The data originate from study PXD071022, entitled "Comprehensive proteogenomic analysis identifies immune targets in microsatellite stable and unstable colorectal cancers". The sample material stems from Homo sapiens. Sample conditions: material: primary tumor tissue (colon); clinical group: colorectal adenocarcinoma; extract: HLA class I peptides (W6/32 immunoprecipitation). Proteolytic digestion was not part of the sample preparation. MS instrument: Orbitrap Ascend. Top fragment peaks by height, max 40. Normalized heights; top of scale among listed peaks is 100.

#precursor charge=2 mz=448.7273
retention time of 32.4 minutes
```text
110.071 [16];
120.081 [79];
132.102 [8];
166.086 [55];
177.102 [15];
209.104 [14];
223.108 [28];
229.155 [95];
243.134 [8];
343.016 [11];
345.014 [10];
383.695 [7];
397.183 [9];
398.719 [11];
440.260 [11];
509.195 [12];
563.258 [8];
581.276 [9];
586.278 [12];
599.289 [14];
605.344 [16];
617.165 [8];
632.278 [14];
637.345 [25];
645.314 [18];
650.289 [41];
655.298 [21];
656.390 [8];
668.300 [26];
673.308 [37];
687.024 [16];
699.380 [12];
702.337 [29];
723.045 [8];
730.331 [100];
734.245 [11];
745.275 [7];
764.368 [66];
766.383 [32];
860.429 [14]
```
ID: HATSPSSPL
Assignment confidence: 99%
Other possibilities: nothing close
Monoisotopic mass: 895.4399 Da
Explained intensity: 23%
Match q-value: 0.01
Organism: Homo sapiens
Observed mass: 895.440 Da
Residues whose order the peaks leave open: H1-A2, T3-S4, P5-S7
Identified fragments:
110.071	immonium H
132.102	y1+
209.104	b2+
229.155	y2+
397.183	b4+
563.258	b6-H2O+
650.289	b7-H2O+
668.300	b7+
Probable co-eluting peptide: MPRGSGSGF (2+, m/z 448.21): y1+ 166.086, y2+ 223.108, b6+ 586.278, b7+ 673.308, b8+ 730.331, y8+ 764.368